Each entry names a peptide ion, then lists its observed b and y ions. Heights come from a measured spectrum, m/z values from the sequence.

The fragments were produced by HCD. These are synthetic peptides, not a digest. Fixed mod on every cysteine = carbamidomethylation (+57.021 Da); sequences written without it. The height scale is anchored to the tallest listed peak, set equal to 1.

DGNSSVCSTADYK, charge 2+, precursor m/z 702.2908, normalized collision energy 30
BEGIN PEAKS
147.113: I = 0.253 y1
173.056: I = 0.109 b2
287.099: I = 0.234 b3
310.176: I = 0.350 y2
374.131: I = 0.157 b4
425.203: I = 0.141 y3
496.240: I = 0.127 y4
597.288: I = 0.112 y5
684.320: I = 0.367 y6
844.351: I = 1.000 y7
943.419: I = 0.541 y8
1030.451: I = 0.526 y9
1117.483: I = 0.329 y10
END PEAKS

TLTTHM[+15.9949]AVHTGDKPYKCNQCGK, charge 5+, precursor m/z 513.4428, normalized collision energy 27
BEGIN PEAKS
215.139: I = 0.414 b2
364.165: I = 0.151 y3
519.238: I = 0.142 y13 3+
555.274: I = 0.134 b10 2+
564.924: I = 0.467 y14 3+
577.758: I = 0.415 y9 2+
597.947: I = 0.124 y15 3+
621.626: I = 1.000 y16 3+
716.324: I = 0.212 y18 3+
727.829: I = 0.149 y12 2+
750.007: I = 0.113 y19 3+
778.353: I = 0.236 y13 2+
END PEAKS

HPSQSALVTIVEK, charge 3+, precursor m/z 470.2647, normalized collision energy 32
BEGIN PEAKS
147.113: I = 0.289 y1
225.608: I = 0.047 b4 2+
235.119: I = 0.604 b2
269.124: I = 0.097 b5 2+
276.155: I = 0.324 y2
295.181: I = 0.054 y5 2+
304.643: I = 0.070 b6 2+
322.151: I = 0.055 b3
375.224: I = 0.539 y3
450.210: I = 0.106 b4
488.308: I = 0.258 y4
537.242: I = 0.315 b5
589.356: I = 1.000 y5
608.279: I = 0.690 b6
688.424: I = 0.650 y6
721.363: I = 0.479 b7
801.508: I = 0.270 y7
820.431: I = 0.037 b8
END PEAKS

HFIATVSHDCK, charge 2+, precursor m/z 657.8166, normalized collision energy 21
BEGIN PEAKS
285.135: I = 0.942 b2
307.143: I = 0.458 y2
398.219: I = 0.251 b3
469.256: I = 0.172 b4
589.287: I = 0.377 y10 2+
646.261: I = 0.129 y5
917.415: I = 0.566 y8
1008.490: I = 0.411 b9
1030.499: I = 1.000 y9
1177.567: I = 0.192 y10
END PEAKS

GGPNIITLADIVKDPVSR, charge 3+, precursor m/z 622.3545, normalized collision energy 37
BEGIN PEAKS
115.050: I = 0.010 b2
175.119: I = 0.055 y1
212.103: I = 0.394 b3
229.640: I = 0.003 y4 2+
262.151: I = 0.020 y2
326.146: I = 0.089 b4
351.201: I = 0.031 y6 2+
361.219: I = 0.006 y3
400.735: I = 0.020 y7 2+
439.230: I = 0.068 b5
457.277: I = 0.029 y8 2+
458.272: I = 1.000 y4
514.790: I = 0.056 y9 2+
550.309: I = 0.113 y10 2+
552.314: I = 0.010 b6
573.299: I = 0.156 y5
606.851: I = 0.093 y11 2+
657.375: I = 0.185 y12 2+
701.394: I = 0.237 y6
713.917: I = 0.131 y13 2+
770.459: I = 0.025 y14 2+
800.462: I = 0.232 y7
802.456: I = 0.020 b16 2+
827.480: I = 0.008 y15 2+
913.547: I = 0.094 y8
1028.573: I = 0.132 y9
1099.611: I = 0.134 y10
1212.695: I = 0.050 y11
1313.742: I = 0.048 y12
1426.826: I = 0.009 y13
END PEAKS